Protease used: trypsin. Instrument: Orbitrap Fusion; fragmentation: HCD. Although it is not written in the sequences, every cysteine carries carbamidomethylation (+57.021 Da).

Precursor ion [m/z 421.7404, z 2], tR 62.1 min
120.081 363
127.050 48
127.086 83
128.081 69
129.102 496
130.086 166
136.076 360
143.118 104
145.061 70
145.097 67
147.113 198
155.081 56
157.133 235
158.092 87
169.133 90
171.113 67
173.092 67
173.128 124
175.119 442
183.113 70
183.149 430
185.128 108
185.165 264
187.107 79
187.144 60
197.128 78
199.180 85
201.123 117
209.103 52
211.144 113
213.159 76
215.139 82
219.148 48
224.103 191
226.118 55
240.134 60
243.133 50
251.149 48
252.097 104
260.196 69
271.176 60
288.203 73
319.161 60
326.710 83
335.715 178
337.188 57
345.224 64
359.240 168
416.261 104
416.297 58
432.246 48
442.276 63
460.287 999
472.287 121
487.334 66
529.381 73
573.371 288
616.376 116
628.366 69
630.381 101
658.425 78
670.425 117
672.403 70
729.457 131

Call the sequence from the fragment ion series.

The uncharged mass of the precursor at m/z 421.7404 (2+) is 841.466 Da.

The y ions, taken from the C-terminus, build up from water plus a proton (19.018):
y1 175.119: +156.101 = R
y2 288.203: +113.084 = L/I
y3 359.240: +71.037 = A
y4 460.287: +101.047 = T
y5 573.371: +113.084 = L/I
y6 670.425: +97.054 = P
The gap from the last y ion to the whole peptide (MH+) is 172.05, which corresponds to a gap that may be D + G (this step gives no order)

Partial sequence: <172.05>PLTALR. I and L are not distinguished.

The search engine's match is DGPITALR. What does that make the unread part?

DG weighs 172.048, for the gap of 172.05.
The peptide's calculated mass is 841.466 Da.

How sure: 99%
Peak identities:
- a(2), 145.061
- y(1)-NH3, 158.092
- y(1), 175.119
- b(3)-H2O, 252.097
- y(2)-NH3, 271.176
- y(2), 288.203
- y(6)-H2O++, 326.710
- y(6)++, 335.715
- y(3), 359.240
- y(4)-H2O, 442.276
- y(4), 460.287
- y(5), 573.371
- y(6), 670.425